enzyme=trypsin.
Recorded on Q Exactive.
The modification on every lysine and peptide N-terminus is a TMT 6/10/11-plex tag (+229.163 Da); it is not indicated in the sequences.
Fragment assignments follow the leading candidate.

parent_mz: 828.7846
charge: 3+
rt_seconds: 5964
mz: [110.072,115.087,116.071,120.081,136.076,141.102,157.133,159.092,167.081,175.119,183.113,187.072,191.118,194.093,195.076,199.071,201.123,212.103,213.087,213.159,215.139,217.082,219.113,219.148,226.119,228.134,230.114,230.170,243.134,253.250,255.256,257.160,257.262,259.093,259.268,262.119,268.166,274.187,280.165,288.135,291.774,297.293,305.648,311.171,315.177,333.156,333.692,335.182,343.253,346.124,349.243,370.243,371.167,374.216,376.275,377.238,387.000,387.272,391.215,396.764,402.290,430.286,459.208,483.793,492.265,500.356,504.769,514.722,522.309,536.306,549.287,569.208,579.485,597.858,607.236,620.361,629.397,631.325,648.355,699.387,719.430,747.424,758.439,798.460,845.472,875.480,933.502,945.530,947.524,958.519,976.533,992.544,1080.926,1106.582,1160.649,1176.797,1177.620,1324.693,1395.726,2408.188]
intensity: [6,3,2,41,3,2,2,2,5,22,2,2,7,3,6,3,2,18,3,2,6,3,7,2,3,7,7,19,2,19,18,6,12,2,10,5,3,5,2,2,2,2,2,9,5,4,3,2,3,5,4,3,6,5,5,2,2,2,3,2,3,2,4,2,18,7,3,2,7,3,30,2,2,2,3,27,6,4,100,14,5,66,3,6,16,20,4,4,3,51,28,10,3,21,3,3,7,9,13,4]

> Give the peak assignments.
[(175.119, "y1"), (274.187, "y2"), (387.272, "y3"), (500.356, "y4"), (629.397, "y5"), (758.439, "y6"), (845.472, "y7"), (992.544, "y8"), (1106.582, "y9"), (1177.620, "y10"), (1324.693, "y11"), (1395.726, "y12"), (377.238, "b1"), (492.265, "b2"), (549.287, "b3"), (648.355, "b4"), (747.424, "b5"), (875.480, "b6"), (976.533, "b7"), (1160.649, "b9"), (257.160, "y2-NH3"), (370.243, "y3-NH3"), (958.519, "b7-H2O"), (349.243, "a1"), (620.361, "a4"), (719.430, "a5"), (191.118, "int(AF-CO)"), (199.071, "int(SE-H2O)"), (212.103, "int(QT-H2O)"), (213.159, "int(IV)"), (215.139, "int(TL)"), (217.082, "int(SE)"), (219.113, "int(AF)"), (228.134, "int(VQ)"), (230.114, "int(QT)"), (243.134, "int(EL)"), (259.093, "int(EE)"), (262.119, "int(NF)"), (333.156, "int(FAN)"), (346.124, "int(SEE)"), (459.208, "int(SEEL)"), (120.081, "F immonium"), (230.170, "intact tag")]

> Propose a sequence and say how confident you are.
FDGVVQTLAFANFSEELIVR
Estimated confidence: confident

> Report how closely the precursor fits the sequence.
The calculated m/z is 828.7827, so the error is +2.3 ppm.

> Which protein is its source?
CBM20 domain-containing protein (KIW84_066600, A0A9D4WIK2, Pisum sativum), residues 1082 to 1101; number of other genes with the same peptide: 4.

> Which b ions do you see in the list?
b1, b2, b3, b4, b5, b6, b7 and b9.